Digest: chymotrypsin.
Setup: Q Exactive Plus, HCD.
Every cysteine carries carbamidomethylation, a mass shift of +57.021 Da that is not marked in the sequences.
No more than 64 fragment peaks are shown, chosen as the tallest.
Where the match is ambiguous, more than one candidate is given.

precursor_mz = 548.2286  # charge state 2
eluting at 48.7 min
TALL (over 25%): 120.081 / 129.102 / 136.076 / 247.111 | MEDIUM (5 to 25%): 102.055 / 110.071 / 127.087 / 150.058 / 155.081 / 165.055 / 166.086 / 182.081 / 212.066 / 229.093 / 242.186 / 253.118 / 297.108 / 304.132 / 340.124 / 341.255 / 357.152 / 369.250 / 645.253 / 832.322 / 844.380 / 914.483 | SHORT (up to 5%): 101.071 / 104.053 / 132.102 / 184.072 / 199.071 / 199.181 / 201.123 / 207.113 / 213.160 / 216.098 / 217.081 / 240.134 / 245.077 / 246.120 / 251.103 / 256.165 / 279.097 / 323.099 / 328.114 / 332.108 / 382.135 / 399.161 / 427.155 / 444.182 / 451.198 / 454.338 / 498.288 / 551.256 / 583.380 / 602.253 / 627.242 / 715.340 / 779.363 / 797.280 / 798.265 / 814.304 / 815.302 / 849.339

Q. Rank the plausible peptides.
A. NNQSSNFGPM
Certainty: 99%

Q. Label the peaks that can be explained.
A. 101.071 is immonium Q; 104.053 is immonium M; 120.081 is immonium F; 127.087 is GP-CO internal; 150.058 is y1; 155.081 is GP internal; 212.066 is b2-NH3; 216.098 is QS internal; 229.093 is b2; 247.111 is y2; 304.132 is y3; 340.124 is b3-NH3; 357.152 is b3; 427.155 is b4-NH3; 444.182 is b4; 451.198 is y4; 627.242 is b6-H2O; 645.253 is b6; 832.322 is b8-NH3; 849.339 is b8